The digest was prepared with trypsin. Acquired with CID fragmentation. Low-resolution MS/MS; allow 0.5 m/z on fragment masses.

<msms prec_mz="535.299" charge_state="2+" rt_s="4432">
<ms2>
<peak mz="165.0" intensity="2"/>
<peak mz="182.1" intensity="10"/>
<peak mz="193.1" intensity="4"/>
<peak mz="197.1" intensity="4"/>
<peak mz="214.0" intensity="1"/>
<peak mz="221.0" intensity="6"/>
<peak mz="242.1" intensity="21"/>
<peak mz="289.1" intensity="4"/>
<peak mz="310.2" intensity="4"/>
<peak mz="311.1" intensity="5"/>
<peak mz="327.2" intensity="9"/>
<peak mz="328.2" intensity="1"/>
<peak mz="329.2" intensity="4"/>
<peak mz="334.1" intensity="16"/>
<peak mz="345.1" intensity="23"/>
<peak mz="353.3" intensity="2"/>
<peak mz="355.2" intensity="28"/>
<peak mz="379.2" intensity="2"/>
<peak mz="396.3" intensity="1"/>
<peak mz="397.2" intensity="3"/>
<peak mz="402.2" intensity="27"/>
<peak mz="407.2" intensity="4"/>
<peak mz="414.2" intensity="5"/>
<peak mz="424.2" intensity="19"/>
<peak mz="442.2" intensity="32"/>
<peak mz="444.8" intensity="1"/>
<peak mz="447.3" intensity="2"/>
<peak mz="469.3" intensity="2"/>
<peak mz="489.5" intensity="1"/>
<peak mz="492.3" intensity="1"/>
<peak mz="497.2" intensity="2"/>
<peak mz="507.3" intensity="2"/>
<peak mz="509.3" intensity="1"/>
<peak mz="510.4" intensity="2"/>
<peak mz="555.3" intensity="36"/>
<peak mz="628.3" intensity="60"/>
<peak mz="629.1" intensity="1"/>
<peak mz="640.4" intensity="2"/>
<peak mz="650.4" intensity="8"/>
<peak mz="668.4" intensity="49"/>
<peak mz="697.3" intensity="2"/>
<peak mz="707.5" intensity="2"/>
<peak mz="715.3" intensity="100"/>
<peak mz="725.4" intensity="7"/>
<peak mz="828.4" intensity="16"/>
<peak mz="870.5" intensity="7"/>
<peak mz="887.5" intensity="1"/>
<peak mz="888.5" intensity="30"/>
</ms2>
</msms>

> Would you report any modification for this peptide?
No, there is none to report.

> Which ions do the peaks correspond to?
y1 at 182.1; b3 at 242.1; a4 or y2-18 at 327.2; y2 at 345.1; b4 at 355.2; y3 at 402.2; a5 at 414.2; b5-18 at 424.2; b5 at 442.2; y4-18 at 497.2; b6 at 555.3; y5 at 628.3; y5 isotope at 629.1; b7-18 at 650.4; b7 at 668.4; y6 at 715.3; b8 at 725.4; y7 at 828.4; b9-18 at 870.5; b9 at 888.5

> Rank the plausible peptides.
GAILSLLGYY
Confidence: 99%

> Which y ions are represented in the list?
y1, y2, y3, y5, y6 and y7.

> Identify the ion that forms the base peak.
m/z: 715.3 | Ion: y6 | Description: the last 6 residues (SLLGYY), charge 1+

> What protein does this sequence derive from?
Glutamate receptor 3 (Gria3, Q9Z2W9, Mus musculus), residues 141 to 150; the same sequence is also encoded elsewhere (other genes: 1).

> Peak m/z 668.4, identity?
The ion b7 gives the peak at m/z 668.4; it corresponds to the first 7 residues (GAILSLL), charge 1+.